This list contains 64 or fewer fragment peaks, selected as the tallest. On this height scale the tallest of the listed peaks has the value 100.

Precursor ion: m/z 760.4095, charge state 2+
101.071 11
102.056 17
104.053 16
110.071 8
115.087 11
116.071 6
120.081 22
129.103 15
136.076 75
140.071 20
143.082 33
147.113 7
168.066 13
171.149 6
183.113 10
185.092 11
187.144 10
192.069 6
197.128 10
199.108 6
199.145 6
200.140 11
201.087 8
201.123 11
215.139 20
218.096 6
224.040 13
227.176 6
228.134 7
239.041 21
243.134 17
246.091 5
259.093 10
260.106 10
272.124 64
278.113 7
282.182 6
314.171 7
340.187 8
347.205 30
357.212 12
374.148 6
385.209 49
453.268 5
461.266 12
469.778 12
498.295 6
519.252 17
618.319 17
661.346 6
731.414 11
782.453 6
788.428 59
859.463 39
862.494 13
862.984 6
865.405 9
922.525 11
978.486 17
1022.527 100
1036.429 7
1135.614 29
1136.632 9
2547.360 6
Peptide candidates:
1. AAELIYAGIVGDTGR(+14.02) (80%)
2. AAELIYAGIVGD(+14.02)TGR (10%)
Organism: Bacillus subtilis
Annotated peaks (best match):
102.056 → immonium E
115.087 → a2
136.076 → immonium Y
143.082 → b2
201.087 → internal AE
215.139 → internal EL-CO
227.176 → internal LI
243.134 → internal EL
272.124 → b3
314.171 → internal AEL
347.205 → y3
357.212 → a4
385.209 → b4
498.295 → b5
519.252 → y5
618.319 → y6
788.428 → y8
859.463 → y9
1022.527 → y10
1135.614 → y11

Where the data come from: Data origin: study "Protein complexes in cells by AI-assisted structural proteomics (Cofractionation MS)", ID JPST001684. The origin of the sample is Bacillus subtilis subsp. subtilis str. 168. Sample conditions: strain: 168. The sample was digested using trypsin. Mass spectrometer: Q Exactive.